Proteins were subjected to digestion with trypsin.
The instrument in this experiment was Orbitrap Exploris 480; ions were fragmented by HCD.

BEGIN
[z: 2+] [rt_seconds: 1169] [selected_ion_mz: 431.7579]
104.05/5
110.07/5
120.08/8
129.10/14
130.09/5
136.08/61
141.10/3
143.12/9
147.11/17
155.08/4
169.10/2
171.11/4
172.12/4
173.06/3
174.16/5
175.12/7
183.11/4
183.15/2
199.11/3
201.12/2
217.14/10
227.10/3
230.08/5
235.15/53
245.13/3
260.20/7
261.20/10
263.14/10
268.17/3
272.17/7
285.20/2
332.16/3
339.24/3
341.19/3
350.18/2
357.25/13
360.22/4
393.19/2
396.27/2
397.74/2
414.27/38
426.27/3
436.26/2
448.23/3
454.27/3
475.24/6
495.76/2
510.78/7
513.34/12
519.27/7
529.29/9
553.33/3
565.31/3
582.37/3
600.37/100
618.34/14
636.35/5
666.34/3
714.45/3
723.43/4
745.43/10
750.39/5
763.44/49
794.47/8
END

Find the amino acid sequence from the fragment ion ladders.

At charge 2+, a precursor m/z of 431.7579 gives a neutral mass of 861.501 Da.

y fragments, read from the C-terminus, starting with one water and one proton (19.018):
y1 147.11: +128.09 = K
y2 260.20: +113.09 = L/I
y3 357.25: +97.05 = P
y4 414.27: +57.02 = G
y5 513.34: +99.07 = V
y6 600.37: +87.03 = S
y7 763.44: +163.07 = Y
Gap from the last y ion to MH+: 99.07 = V

Reading from the N-terminal end, the b series starts at a proton (1.007):
b2 263.14: +262.13 = possibly V + Y
b3 350.18: +87.04 = S

The peptide matched here is VYSVGPLK; its mass is calculated as 861.496 Da. Telling L from I takes more than these masses.

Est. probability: 99%
What each peak is: 600.37 is y6, 136.08 is imm Y, 235.15 is a2, 763.44 is y7, 414.27 is y4, 147.11 is y1, 129.10 is y1-H2O, 357.25 is y3, 513.34 is y5, 745.43 is y7-H2O, 263.14 is b2, 260.20 is y2, 130.09 is y1-NH3, 155.08 is int GP, 268.17 is int GPL, 245.13 is b2-H2O, 339.24 is y3-H2O, 332.16 is b3-H2O, 350.18 is b3